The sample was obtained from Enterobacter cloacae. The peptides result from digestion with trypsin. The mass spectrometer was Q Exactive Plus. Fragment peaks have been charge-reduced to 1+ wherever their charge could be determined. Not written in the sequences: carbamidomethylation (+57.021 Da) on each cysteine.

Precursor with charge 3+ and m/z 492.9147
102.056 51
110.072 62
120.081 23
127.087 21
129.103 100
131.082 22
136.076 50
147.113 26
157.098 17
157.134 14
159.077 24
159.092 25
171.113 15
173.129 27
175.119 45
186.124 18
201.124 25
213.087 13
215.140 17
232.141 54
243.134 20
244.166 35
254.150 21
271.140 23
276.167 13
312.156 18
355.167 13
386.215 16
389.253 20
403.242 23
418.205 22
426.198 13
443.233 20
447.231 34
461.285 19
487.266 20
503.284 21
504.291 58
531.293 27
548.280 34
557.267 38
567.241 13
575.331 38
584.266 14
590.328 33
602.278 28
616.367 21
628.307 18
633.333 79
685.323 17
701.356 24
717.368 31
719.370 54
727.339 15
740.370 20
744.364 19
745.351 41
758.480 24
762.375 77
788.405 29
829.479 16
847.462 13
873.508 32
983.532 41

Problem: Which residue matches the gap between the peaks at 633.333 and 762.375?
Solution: Observed difference: 129.042. Matching residue: glutamate (E). Residue mass: 129.043.

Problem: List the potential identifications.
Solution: ASLENSLEETK[+43.0058]GR
Assignment confidence: 90%

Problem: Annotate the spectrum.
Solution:
175.119	y1
232.141	y2
403.242	y3
504.291	y4
633.333	y5
762.375	y6
159.077	b2
602.278	b6
386.215	y3-17
487.266	y4-17
744.364	y6-18
745.351	y6-17
254.150	b3-18
584.266	b6-18
131.082	a2
244.166	a3
102.056	imm E

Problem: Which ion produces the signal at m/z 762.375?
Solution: Identity of m/z 762.375: y6 - the last 6 residues (EETKGR), charge 1+.

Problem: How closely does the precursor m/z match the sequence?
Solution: Expected m/z 492.9145; deviation +0.5 ppm.